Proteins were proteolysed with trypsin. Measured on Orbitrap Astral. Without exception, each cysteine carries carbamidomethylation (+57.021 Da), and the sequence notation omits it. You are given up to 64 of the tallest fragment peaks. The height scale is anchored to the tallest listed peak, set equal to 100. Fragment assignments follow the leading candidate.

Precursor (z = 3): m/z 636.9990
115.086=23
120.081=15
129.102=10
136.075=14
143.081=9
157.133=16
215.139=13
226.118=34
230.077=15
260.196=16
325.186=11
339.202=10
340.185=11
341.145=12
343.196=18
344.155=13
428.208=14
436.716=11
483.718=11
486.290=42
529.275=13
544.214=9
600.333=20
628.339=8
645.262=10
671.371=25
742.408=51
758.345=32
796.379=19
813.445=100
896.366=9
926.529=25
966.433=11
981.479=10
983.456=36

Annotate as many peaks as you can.
115.086 = int(AA-CO), 129.102 = y1-H2O, 143.081 = int(AA), 215.139 = b2, 226.118 = int(PQ), 230.077 = int(ND), 260.196 = y2, 325.186 = b3-H2O, 339.202 = int(PQI), 340.185 = int(PEL), 341.145 = int(DPQ), 343.196 = b3, 486.290 = y4, 529.275 = b4, 544.214 = int(QWND), 600.333 = y5, 671.371 = y6, 742.408 = y7, 758.345 = b6, 813.445 = y8, 926.529 = y9, 966.433 = b8-NH3, 983.456 = b8

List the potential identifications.
1) ITQWNDPQIAAANPELK, probability 99%

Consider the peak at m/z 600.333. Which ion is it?
Identity of m/z 600.333: y5 - the last 5 residues (NPELK), charge 1+.